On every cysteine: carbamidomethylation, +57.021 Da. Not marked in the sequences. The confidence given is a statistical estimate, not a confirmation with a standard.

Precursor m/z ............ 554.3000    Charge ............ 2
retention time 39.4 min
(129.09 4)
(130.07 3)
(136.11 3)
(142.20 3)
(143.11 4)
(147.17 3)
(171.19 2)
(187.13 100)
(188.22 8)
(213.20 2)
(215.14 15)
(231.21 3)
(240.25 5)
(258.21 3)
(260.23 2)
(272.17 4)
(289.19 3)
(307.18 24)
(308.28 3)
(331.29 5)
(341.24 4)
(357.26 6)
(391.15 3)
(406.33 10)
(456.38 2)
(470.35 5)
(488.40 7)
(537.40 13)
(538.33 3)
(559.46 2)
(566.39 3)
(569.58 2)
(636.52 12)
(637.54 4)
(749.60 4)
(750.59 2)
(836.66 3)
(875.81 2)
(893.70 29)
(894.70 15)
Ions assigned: 147.17 -> y1 | 187.13 -> a2 | 215.14 -> b2 | 272.17 -> b3 | 289.19 -> y2-H2O | 307.18 -> y2 | 331.29 -> a4 | 341.24 -> b4-H2O | 406.33 -> y3 | 537.40 -> y4 | 538.33 -> y4 isotope | 636.52 -> y5 | 637.54 -> y5 isotope | 749.60 -> y6 | 750.59 -> y6 isotope | 836.66 -> y7 | 893.70 -> y8 | 894.70 -> y8 isotope
Top hit: TLGSIVMVCK
P(correct): 0.99
Elemental formula: C47H86N12O14S2; Share of listed intensity explained: 76%; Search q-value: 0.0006; Measured neutral mass: 1106.585 Da

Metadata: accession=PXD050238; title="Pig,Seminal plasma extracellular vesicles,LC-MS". This sample is of Sus scrofa domesticus origin. Sample conditions: strain: Yorkshire; material: seminal plasma extracellular vesicles; extract: ultracentrifugation-isolated vesicles, urea lysis, FASP trypsin digest. enzyme=trypsin. Spectra from Orbitrap Fusion, fragmentation method HCD. Fragment tolerance: 0.5 m/z.